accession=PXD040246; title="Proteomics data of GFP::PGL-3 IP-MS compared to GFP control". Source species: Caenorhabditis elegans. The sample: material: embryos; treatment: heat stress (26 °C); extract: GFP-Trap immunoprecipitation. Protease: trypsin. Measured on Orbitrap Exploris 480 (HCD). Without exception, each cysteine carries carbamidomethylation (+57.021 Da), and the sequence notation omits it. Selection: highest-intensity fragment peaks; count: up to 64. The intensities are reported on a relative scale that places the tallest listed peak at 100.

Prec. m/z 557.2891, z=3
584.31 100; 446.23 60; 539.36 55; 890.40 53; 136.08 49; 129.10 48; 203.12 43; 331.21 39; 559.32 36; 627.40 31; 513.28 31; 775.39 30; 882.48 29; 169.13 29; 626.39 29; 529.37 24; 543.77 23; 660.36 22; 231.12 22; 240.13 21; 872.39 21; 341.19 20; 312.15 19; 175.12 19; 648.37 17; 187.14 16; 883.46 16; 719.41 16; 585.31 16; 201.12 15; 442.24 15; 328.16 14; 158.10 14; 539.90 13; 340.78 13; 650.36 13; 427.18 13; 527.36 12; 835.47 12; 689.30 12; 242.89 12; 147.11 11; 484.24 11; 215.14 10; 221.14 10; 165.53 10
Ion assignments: 175.12 [y1]; 240.13 [internal-AAP]; 312.15 [internal-PVD]; 331.21 [y3]; 341.19 [b9^2]; 427.18 [internal-PVDD]; 442.24 [b6]; 446.23 [y4]; 513.28 [b7]; 543.77 [y10^2]; 559.32 [y5]; 584.31 [b8]; 660.36 [y6]; 775.39 [y7]
Top candidate: GKGGAAAAPVDDTIDVGR
Estimated probability: 99%
Alternative assignments: none
Modified residues: none; Calculated mass: 1668.8431 Da; Mass error: +1.4 ppm; Matched intensity: 39%; Cleavages seen: 10 of 17; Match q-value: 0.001; Species: Caenorhabditis elegans; Neutral mass: 1668.845 Da